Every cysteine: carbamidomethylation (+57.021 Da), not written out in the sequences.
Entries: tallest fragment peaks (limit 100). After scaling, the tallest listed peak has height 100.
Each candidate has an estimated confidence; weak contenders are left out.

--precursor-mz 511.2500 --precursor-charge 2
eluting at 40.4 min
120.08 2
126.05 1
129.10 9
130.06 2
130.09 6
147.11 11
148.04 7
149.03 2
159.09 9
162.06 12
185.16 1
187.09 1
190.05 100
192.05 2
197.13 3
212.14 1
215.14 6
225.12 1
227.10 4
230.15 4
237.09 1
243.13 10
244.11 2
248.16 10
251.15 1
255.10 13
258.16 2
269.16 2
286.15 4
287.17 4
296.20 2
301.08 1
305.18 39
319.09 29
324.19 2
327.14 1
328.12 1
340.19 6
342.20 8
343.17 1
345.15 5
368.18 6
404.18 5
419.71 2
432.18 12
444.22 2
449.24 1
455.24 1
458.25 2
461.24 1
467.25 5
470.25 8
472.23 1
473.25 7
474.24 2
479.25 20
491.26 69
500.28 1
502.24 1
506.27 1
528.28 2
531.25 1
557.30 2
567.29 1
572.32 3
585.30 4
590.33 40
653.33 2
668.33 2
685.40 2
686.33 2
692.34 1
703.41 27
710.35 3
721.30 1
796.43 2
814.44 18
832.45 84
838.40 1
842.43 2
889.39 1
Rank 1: [Acetyl]-M[Oxidation]ELVWGTK, probability 90%
Modified residues: acetylation on the N-terminus and oxidation on M1 | Calculated monoisotopic mass: 1020.4950 Da | Share of listed intensity explained: 88% | Bond coverage: 7 of 7 | Source protein: Ubiquitin carboxyl-terminal hydrolase MINDY-3 (MINDY3, Q9H8M7) | Species: Homo sapiens
Fragment ions: b_1 at 190.05; y_7 at 832.45; y_4 at 491.26; y_5 at 590.33; y_3 at 305.18; b_2 at 319.09; y_6 at 703.41; precursor-CH4SO(2+) at 479.25; y_7-H2O at 814.44; b_2-CH4SO at 255.10; b_3 at 432.18; a_1 at 162.06; y_1 at 147.11; y_2 at 248.16; int EL at 243.13; immonium W at 159.09; y_1-H2O at 129.10; int ELV at 342.20; y_4-H2O at 473.25; b_3-CH4SO at 368.18; y_1-NH3 at 130.09; int EL-CO at 215.14; int WGT at 345.15; a_3 at 404.18; b_4-CH4SO at 467.25; int VW at 286.15; y_2-H2O at 230.15; y_3-H2O at 287.17; y_5-H2O at 572.32; b_6-CH4SO at 710.35; int ELV-H2O at 324.19; int WG at 244.11; int ELVW at 528.28; y_6-H2O at 685.40; b_5-CH4SO at 653.33; int VW-CO at 258.16; int VWGT at 444.22; b_4 at 531.25; b_2-H2O at 301.08; int WGT-H2O at 327.14; precursor-H2O(2+) at 502.24; int EL-H2O at 225.12

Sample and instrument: The sample material stems from Homo sapiens. Ion dissociation was performed by HCD.